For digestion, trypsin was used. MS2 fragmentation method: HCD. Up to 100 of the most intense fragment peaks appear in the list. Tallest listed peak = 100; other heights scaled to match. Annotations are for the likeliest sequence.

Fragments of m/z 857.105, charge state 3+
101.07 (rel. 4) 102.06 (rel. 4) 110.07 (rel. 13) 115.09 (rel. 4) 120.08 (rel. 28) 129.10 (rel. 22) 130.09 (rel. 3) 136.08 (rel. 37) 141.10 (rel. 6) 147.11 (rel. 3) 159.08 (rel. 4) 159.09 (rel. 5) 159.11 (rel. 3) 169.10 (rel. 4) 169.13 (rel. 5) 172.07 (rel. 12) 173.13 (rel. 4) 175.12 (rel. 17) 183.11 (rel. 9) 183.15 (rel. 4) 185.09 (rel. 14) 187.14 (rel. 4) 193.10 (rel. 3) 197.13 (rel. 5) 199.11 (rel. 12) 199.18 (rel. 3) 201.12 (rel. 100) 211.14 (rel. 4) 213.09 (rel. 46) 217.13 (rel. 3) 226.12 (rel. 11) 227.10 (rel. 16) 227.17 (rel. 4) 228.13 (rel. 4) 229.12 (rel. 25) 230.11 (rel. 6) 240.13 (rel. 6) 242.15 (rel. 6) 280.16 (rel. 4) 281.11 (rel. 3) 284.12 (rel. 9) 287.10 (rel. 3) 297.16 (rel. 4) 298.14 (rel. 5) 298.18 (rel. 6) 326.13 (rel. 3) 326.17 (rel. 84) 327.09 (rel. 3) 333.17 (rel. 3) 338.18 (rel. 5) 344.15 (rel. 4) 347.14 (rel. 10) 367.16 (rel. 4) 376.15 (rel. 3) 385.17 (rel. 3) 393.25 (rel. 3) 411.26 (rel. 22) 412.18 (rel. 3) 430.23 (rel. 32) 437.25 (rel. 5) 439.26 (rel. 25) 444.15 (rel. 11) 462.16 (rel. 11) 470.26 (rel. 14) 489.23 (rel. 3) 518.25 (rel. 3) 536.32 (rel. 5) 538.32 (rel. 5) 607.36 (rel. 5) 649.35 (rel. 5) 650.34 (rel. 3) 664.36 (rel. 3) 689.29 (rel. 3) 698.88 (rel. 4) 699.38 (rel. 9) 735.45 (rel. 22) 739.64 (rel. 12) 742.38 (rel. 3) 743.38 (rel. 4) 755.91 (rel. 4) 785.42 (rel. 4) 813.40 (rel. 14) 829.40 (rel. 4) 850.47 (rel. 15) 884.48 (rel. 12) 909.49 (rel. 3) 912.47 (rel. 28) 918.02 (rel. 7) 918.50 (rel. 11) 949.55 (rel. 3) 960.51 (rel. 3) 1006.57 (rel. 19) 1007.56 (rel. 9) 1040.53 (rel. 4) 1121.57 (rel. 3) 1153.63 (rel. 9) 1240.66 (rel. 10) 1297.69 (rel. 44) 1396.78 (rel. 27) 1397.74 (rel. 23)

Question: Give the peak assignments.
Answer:
175.12: y1 +R
338.18: y2 +Y
437.25: y3 +V
536.32: y4 +V
607.36: y5 +A
735.45: y6 +K
850.47: y7 +D
949.55: y8 +V
1006.57: y9 +G
1153.63: y10 +F
1240.66: y11 +S
1297.69: y12 +G
649.35: y12(2+)
1396.78: y13 +V
698.88: y13(2+)
918.02: y17(2+)
229.12: b2 +DL
344.15: b3 +D
909.49: y17-NH3(2+)
326.13: b3-H2O
201.12: a2
287.10: internal DGN
326.17: internal PDL
376.15: internal YPD
439.26: internal PDLI
489.23: internal YPDL
538.32: internal PDLIV
120.08: imm(F)
136.08: imm(Y)

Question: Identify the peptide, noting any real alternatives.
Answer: {"DLDGNGYPDLIVGSFGVDKAVVYR": "secure"}